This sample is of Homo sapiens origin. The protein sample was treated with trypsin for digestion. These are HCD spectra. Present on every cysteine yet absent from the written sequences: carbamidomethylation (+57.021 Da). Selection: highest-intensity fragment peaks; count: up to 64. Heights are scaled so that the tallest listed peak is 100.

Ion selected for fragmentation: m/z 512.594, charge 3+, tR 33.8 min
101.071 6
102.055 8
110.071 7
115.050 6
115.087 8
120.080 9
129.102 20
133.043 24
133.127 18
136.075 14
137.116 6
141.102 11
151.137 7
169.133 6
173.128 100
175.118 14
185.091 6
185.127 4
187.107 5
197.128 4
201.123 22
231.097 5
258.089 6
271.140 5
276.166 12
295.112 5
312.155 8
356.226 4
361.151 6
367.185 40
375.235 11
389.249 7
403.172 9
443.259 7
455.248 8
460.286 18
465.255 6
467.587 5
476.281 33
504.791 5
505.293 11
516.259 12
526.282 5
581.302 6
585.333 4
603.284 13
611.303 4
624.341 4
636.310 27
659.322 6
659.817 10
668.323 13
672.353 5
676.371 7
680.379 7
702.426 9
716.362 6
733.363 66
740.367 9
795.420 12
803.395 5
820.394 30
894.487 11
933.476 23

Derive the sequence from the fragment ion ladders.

Since the precursor at m/z 512.594 has charge 3+, its neutral mass is 1534.760 Da.

Stepping through the y ions from the C-terminus, beginning from water plus a proton (19.018):
y1 175.118: +156.100 = R
y2 276.166: +101.048 = T
y3 375.235: +99.069 = V
y4 476.281: +101.046 = T
y5 636.310: +160.029 = C(+57.02)
y6 733.363: +97.053 = P
y7 820.394: +87.031 = S
y8 933.476: +113.082 = L/I
The last y ion falls 602.29 short of MH+, which corresponds to a gap (residues unknown)

The b ladder begins at 1.007 (a proton) and is read from the N-terminus:
b? 115.050: +114.043 = tentatively N, or G + G
b? 603.284: +488.234 = a gap (residues unknown)
b? 716.362: +113.078 = L/I
b? 803.395: +87.033 = S

So far the sequence reads {114.043}{488.234}LSPCTVTR, with masses in place of the unread parts. Mass does not tell L from I, so L stands for either.

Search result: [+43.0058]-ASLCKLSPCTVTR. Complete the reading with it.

[+43.0058]-A accounts for the 114.043 gap (calc. 114.043).
SLC[+57.0215]K accounts for the 488.234 gap (calc. 488.242).
Its calculated mass is 1534.760 Da, and the precursor gives 1534.760.

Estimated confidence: secure
Annotated peaks: 115.05 b1, 133.04 imm C(cam), 175.12 y1, 276.17 y2, 361.15 internal SLC, 367.19 y6++, 375.24 y3, 476.28 y4, 603.28 b5, 611.30 y10++, 636.31 y5, 716.36 b6, 733.36 y6, 803.40 b7, 820.39 y7, 933.48 y8